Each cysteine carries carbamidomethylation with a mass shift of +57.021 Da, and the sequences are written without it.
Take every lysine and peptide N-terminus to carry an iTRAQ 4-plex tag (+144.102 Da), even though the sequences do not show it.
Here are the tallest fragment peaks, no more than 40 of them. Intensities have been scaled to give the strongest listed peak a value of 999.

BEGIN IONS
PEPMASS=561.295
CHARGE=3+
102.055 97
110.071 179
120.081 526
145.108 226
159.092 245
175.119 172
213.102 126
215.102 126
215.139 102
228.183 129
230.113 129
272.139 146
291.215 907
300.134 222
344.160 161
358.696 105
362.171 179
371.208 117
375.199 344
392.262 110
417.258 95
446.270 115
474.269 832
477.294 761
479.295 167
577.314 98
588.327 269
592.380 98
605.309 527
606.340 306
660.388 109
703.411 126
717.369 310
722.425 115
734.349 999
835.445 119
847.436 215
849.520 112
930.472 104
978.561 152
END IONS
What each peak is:
y1: 291.22
y2: 477.29
y3: 606.34
y5: 835.45
b2: 375.20
b3: 474.27
b4: 605.31
b5: 734.35
b6: 847.44
y3-H2O: 588.33
y4-NH3: 717.37
y4-H2O++: 358.70
b7-H2O: 930.47
a3: 446.27
a4: 577.31
internal LT: 215.14
internal TQ: 230.11
imm. E: 102.06
imm. W: 159.09
whole tag: 145.11
Best match: TEVMELTQEWK
Reliability: firm, 99%
Runners-up: none close
PTMs: only the fixed ones; Elemental formula: C69[13C]6H120N16[15N]2O23S; Matched intensity: 68%; Cleavages seen: 8 of 10; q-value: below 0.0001; Protein's organism: Mus musculus; Order taken from the database: T1-E2, T7-Q8

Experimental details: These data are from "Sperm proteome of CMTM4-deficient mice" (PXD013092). The sample material stems from Mus musculus. Sample conditions: material: sperm; itraq mix: Cmtm4 knockout and wild type. Protein cleavage by trypsin. The mass spectrometer was Q Exactive.